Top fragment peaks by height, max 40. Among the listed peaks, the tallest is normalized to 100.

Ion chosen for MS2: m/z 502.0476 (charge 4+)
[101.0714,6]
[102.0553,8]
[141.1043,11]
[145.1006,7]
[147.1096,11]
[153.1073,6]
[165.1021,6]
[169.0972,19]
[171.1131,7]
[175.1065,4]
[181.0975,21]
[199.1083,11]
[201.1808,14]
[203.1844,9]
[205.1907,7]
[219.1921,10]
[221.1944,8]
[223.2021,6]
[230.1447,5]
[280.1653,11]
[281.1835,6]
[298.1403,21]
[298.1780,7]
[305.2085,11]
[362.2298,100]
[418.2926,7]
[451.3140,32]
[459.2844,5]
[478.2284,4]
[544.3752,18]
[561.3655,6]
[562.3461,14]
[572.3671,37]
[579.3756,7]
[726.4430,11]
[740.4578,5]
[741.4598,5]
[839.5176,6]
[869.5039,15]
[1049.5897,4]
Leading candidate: [+304.2054]-GPLPAEPTVLFQK[+304.2054] (0.90)
Modified residues: an iTRAQ 8-plex tag on the N-terminus and an iTRAQ 8-plex tag on K13; Chemical formula: C80[13C]14H153N21[15N]2O24; Precursor mass error: -12.8 ppm; Source protein: Microtubule associated protein 1S (MAP1S, A0A452FB19); Location: 374-386
Peak assignments:
101.0714: imm(Q)
102.0553: imm(E)
169.0972: internal PA
171.1131: internal PT-CO
181.0975: internal PT-H2O
199.1083: internal PT
298.1403: internal PAE
305.2085: whole tag
362.2298: b1
451.3140: y1
459.2844: b2
544.3752: a3
561.3655: y2-H2O
562.3461: y2-NH3
572.3671: b3
579.3756: y2
726.4430: y3
740.4578: b5
839.5176: y4
869.5039: b6
1049.5897: b8-H2O

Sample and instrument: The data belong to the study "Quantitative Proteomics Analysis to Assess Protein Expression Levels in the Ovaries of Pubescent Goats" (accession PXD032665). Derived from Capra hircus. Conditions of this sample: strain: Anhui white goat; material: ovary; itraq mix: prepubertal and pubertal ovaries. Enzyme used for proteolysis: trypsin. The instrument in this experiment was Q Exactive HF.